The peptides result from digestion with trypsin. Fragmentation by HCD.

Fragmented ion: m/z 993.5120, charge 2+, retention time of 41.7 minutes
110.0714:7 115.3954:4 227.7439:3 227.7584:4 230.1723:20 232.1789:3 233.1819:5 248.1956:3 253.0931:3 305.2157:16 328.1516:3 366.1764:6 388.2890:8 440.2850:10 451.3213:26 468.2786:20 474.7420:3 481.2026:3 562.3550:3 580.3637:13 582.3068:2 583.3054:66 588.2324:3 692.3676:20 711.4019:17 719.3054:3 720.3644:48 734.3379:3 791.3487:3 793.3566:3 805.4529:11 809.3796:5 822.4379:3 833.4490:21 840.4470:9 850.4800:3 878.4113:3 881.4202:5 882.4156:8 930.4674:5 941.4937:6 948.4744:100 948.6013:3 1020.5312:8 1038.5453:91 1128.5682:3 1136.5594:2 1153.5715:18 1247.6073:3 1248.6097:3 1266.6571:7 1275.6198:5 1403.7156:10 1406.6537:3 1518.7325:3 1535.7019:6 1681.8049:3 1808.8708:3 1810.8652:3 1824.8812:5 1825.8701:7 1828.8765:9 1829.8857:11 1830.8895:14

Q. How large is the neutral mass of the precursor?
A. Multiplying (m/z − 1.00728) by 2 gives a neutral mass of 1985.009 Da.

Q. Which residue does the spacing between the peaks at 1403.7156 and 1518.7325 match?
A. Spacing 115.0169 -> aspartate (D), residue mass 115.0269.

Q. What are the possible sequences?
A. (tmtpro)-YDHLDPTEMEK(tmtpro)
ID confidence: confident

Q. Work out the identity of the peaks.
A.
m/z 110.07: Imm-H
m/z 253.09: DH internal
m/z 305.22: tag ion
m/z 328.15: PTE internal
m/z 366.18: DHL internal
m/z 440.29: a1
m/z 451.32: y1
m/z 468.28: b1
m/z 474.74: b5++
m/z 481.20: DHLD internal
m/z 562.36: y2-H2O
m/z 580.36: y2
m/z 583.31: b2
m/z 588.23: PTEME internal
m/z 692.37: a3
m/z 711.40: y3
m/z 720.36: b3
m/z 805.45: a4
m/z 822.44: y4-H2O
m/z 833.45: b4
m/z 840.45: y4
m/z 930.47: b5-H2O
m/z 941.49: y5
m/z 948.47: b5
m/z 1020.53: y6-H2O
m/z 1038.55: y6
m/z 1128.57: b7-H2O
m/z 1153.57: y7
m/z 1266.66: y8
m/z 1275.62: b8
m/z 1403.72: y9
m/z 1406.65: b9
m/z 1518.73: y10
m/z 1535.70: b10

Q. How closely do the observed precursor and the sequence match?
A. Calculated m/z 993.5103 implies an error of +1.7 ppm.

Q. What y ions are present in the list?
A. y1, y2, y3, y4, y5, y6, y7, y8, y9 and y10.

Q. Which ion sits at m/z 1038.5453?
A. Ion y6 is the peak at m/z 1038.5453: the last 6 residues (PTEMEK), charge 1+.

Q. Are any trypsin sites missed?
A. Zero missed sites.